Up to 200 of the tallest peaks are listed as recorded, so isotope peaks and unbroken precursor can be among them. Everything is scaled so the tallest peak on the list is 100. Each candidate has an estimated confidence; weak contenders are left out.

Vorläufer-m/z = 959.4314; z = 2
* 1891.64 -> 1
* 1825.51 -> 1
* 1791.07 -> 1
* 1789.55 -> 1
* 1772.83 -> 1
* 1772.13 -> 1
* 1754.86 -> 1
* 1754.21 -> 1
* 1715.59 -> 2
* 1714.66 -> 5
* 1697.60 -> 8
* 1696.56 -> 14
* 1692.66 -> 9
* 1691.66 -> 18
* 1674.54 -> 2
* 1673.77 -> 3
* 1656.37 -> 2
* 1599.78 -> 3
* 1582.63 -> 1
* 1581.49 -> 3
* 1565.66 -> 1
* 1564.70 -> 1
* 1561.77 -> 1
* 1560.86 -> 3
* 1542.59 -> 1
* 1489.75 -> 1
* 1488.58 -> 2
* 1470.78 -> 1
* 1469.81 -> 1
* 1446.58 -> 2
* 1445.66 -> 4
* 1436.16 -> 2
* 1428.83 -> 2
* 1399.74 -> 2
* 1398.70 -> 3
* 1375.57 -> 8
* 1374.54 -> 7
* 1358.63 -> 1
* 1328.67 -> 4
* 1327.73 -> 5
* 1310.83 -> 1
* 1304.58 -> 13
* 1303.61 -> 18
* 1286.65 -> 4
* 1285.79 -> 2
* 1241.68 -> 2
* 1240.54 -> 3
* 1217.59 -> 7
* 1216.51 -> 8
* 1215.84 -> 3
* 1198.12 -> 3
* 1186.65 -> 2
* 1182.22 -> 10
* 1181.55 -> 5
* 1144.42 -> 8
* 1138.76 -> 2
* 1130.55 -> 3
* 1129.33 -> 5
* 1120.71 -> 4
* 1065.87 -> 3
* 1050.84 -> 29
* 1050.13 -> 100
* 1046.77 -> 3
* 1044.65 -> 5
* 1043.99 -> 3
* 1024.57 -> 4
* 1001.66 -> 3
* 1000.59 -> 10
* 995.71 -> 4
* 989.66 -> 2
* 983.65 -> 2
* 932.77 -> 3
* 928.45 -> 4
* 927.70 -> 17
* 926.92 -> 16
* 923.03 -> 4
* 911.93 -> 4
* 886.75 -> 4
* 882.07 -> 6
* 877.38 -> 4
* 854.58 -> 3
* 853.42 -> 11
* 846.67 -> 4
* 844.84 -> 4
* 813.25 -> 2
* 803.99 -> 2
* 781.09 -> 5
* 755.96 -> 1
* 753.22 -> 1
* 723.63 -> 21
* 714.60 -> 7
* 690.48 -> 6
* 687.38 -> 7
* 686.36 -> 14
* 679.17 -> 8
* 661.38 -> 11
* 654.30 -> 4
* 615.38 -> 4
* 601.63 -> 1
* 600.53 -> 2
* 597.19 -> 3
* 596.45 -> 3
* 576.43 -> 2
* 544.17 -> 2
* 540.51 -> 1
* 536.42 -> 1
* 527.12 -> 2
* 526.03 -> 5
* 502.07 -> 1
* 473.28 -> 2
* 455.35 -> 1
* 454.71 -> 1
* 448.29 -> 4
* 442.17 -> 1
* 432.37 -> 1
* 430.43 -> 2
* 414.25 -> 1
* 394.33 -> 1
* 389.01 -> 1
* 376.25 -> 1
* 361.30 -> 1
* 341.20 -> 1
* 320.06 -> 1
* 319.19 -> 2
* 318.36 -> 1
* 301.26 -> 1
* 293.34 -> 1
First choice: (+42.01)-LAMDAASSEFYNKEDGK
Chance of being right: 80%
Peak identities: 448.29: y4; 544.17: b5; 576.43: y5; 597.19: b6-18; 615.38: b6; 690.48: y6; 723.63: y13^2; 781.09: y14^2; 853.42: y7; 854.58: y7 iso1; 882.07: y16^2; 1000.59: y8; 1001.66: y8 iso1; 1216.51: y10; 1217.59: y10 iso1; 1286.65: y11-17; 1303.61: y11; 1304.58: y11 iso1; 1374.54: y12; 1445.66: y13; 1446.58: y13 iso1; 1560.86: y14; 1561.77: y14 iso1; 1599.78: b14; 1673.77: y15-18; 1691.66: y15; 1692.66: y15 iso1; 1696.56: b15-18; 1697.60: b15-18 iso1; 1714.66: b15; 1715.59: b15 iso1

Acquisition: The sample was sourced from Bacillus subtilis subsp. subtilis str. 168. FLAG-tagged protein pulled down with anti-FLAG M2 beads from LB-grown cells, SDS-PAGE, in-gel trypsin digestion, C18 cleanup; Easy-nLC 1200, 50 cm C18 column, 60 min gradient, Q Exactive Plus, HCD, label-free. Recorded for this sample: strain: 168; material: cells; medium: LB; extract: anti-FLAG affinity pull-down, in-gel tryptic digest. The protease used was trypsin. MS instrument: Q Exactive Plus. Fragments were measured at unit resolution, so match them within 0.5 m/z.